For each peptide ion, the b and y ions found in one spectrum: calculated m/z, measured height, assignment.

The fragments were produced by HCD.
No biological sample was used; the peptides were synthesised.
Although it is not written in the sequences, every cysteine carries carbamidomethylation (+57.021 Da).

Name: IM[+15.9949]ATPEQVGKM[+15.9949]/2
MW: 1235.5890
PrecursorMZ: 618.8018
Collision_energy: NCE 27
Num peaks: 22
166.053 120 y1
261.127 599 b2
294.148 60 y2
332.164 260 b3
351.170 300 y3
402.700 40 y7^2
433.212 390 b4
450.238 120 y4
453.223 20 y8^2
530.264 40 b5
562.260 170 y10^2
578.297 110 y5
659.307 20 b6
707.339 20 y6
787.365 60 b7
804.392 999 y7
886.434 80 b8
905.440 220 y8
943.455 20 b9
976.477 659 y9
1071.550 20 b10
1123.512 50 y10

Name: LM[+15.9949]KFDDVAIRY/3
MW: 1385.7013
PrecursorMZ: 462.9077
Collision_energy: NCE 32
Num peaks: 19
182.081 100 y1
261.127 40 b2
261.655 20 y4^2
326.162 30 b5^2
338.182 110 y2
383.676 120 b6^2
389.222 20 b3
433.210 10 b7^2
451.266 360 y3
522.303 999 y4
536.290 30 b4
563.798 50 y9^2
621.372 150 y5
637.316 60 y10^2
651.317 40 b5
736.399 70 y6
766.344 100 b6
851.426 70 y7
998.494 110 y8

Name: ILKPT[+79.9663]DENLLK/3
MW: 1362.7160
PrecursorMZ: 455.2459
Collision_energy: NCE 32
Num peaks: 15
147.113 629 y1
227.175 250 b2
244.166 100 y4^2
260.197 300 y2
373.281 80 y3
487.324 180 y4
496.228 50 b8^2
505.234 999 y8^2
569.281 480 y9^2
616.366 240 y5
625.823 220 y10^2
731.393 260 y6
748.364 70 b6
991.450 220 b8
1009.460 400 y8

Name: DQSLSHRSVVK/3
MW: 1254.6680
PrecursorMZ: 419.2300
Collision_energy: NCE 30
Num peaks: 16
147.113 360 y1
173.128 200 y3^2
244.093 250 b2
246.181 120 y2
294.695 10 y5^2
331.125 60 b3
363.224 150 y6^2
406.741 500 y7^2
432.282 30 y4
463.283 240 y8^2
505.754 30 b9^2
506.799 999 y9^2
570.828 20 y10^2
588.383 60 y5
725.442 60 y6
812.474 190 y7

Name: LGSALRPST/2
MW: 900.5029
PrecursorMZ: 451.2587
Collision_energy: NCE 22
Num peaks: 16
120.066 60 y1
171.113 440 b2
258.145 150 b3
304.150 220 y3
322.690 10 y6^2
329.182 100 b4
366.206 200 y7^2
391.730 40 b8^2
394.717 40 y8^2
460.251 300 y4
573.336 589 y5
598.367 230 b6
644.373 340 y6
731.405 829 y7
782.452 60 b8
788.426 999 y8

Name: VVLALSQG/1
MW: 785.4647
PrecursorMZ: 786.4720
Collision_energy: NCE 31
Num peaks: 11
199.144 100 b2
204.098 110 y2
291.130 160 y3
312.228 300 b3
383.265 999 b4
404.214 160 y4
475.251 130 y5
496.349 480 b5
583.381 150 b6
588.335 130 y6
711.440 100 b7

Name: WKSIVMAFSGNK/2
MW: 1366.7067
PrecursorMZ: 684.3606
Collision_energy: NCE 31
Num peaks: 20
147.113 70 y1
261.156 50 y2
315.182 260 b2
318.177 70 y3
402.214 140 b3
405.209 180 y4
515.298 30 b4
552.278 170 y5
591.321 200 y11^2
614.366 40 b5
623.315 180 y6
745.407 20 b6
754.355 310 y7
816.444 20 b7
853.424 330 y8
963.512 10 b8
966.508 190 y9
1050.544 20 b9
1053.540 999 y10
1181.635 60 y11

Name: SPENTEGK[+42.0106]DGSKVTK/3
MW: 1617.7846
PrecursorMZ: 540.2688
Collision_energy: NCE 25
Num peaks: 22
147.113 74 y1
185.092 296 b2
248.160 55 y2
310.192 167 y6^2
314.135 167 b3
347.229 19 y3
367.706 74 y7^2
428.178 92 b4
452.759 55 y8^2
481.269 259 y9^2
529.225 55 b5
545.791 185 y10^2
596.314 315 y11^2
619.377 130 y6
653.336 685 y12^2
658.268 74 b6
717.857 999 y13^2
734.404 203 y7
736.847 74 b14^2
766.384 111 y14^2
961.531 19 y9
1000.422 55 b9

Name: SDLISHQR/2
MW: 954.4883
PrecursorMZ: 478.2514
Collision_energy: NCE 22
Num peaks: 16
175.119 50 y1
203.066 100 b2
264.138 30 y4^2
303.178 120 y2
316.150 559 b3
320.680 140 y5^2
377.222 639 y6^2
429.234 110 b4
434.735 110 y7^2
440.236 180 y3
516.266 40 b5
527.268 999 y4
640.353 420 y5
653.325 40 b6
753.437 110 y6
781.384 30 b7